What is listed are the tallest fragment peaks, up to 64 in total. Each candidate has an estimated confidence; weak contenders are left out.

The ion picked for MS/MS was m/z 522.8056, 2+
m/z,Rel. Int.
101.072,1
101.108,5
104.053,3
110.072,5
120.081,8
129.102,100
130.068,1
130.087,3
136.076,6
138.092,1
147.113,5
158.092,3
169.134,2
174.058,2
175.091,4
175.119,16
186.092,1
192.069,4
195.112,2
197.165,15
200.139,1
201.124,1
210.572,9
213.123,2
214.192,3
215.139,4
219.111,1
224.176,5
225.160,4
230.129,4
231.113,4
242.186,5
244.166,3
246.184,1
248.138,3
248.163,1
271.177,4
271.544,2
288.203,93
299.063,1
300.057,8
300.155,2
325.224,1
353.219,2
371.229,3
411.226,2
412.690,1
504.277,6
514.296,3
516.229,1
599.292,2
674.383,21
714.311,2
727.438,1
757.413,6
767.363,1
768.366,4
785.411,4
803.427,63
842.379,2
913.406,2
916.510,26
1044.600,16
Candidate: KIEGITDLR (99%)
Chemical formula: C45H81N13O15
Monoisotopic mass: 1043.5975 Da
Precursor error: -0.8 ppm
Cleavages seen: 6 of 8
Protein: DNA gyrase subunit A (gyrA, P05653)
Location: 285-293
Species: Bacillus subtilis
Neutral mass: 1043.597 Da
Fragment assignments: {"175.12": "y1", "288.20": "y2", "504.28": "y4", "674.38": "y6", "803.43": "y7", "916.51": "y8", "242.19": "b2", "371.23": "b3", "757.41": "b7", "158.09": "y1-NH3", "271.18": "y2-NH3", "785.41": "y7-H2O", "224.18": "b2-H2O", "225.16": "b2-NH3", "353.22": "b3-H2O", "411.23": "b4-NH3", "101.11": "a1", "214.19": "a2", "514.30": "precursor-NH3²⁺", "1044.60": "precursor", "215.14": "internal IT", "300.16": "internal IEG"}

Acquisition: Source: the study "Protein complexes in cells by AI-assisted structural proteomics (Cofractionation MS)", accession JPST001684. The sample comes from Bacillus subtilis subsp. subtilis str. 168. Sample conditions: strain: 168. Enzyme used for proteolysis: trypsin. Data acquired on Q Exactive.